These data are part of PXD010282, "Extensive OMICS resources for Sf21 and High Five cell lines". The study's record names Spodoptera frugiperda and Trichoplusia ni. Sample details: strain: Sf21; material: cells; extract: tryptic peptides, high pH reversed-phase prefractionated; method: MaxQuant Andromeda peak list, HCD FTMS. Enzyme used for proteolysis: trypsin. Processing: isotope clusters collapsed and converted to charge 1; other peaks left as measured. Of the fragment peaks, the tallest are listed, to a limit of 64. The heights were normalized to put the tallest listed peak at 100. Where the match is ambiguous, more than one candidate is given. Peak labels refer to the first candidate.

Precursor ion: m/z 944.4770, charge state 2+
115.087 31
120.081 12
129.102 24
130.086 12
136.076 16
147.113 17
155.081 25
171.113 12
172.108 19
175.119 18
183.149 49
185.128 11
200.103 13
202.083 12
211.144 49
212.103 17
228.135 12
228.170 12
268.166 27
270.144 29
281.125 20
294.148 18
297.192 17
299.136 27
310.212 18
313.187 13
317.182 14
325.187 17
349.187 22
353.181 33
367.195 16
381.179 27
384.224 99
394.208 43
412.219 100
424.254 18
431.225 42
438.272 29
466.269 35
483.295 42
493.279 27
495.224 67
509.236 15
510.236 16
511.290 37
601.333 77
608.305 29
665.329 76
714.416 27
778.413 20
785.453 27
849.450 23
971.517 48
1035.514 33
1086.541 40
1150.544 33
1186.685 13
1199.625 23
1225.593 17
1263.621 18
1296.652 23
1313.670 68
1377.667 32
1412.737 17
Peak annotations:
y1 +K 147.113
y2 +M[Oxidation] 294.148
y3 +S 381.179
y4 +N 495.224
y5 +I 608.305
y6 +G 665.329
y7 +I 778.413
y8 +A 849.450
y10 +GE 1035.514
y11 +D 1150.544
y12 +L 1263.621
y13 +N 1377.667
b3 +SGG 202.083
b4 +P 299.136
b5 +L 412.219
b6 +V 511.290
y1-H2O 129.102
y1-NH3 130.086
y3-CH4SO 317.182
y4-CH4SO 431.225
y6-CH4SO 601.333
y7-CH4SO 714.416
y8-CH4SO 785.453
y10-CH4SO 971.517
y11-CH4SO 1086.541
y12-CH4SO 1199.625
y13-CH4SO 1313.670
y14-CH4SO 1412.737
b4-H2O 281.125
b5-H2O 394.208
b6-H2O 493.279
a5 384.224
a6 483.295
int. GGP 212.103
int. GPL 268.166
int. PLV 310.212
int. GGPL 325.187
int. PLVN 424.254
Top hit: SGGPLVNLDGEAIGINSM[Oxidation]K
ID confidence: firm
Elemental formula: C79H134N22O29S | Theoretical neutral mass: 1886.9408 Da | Precursor mass error: -0.7 ppm | Intensity explained: 70% | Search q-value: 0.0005 | Measured neutral mass: 1886.939 Da | Peptide ends: one end was not made by the enzyme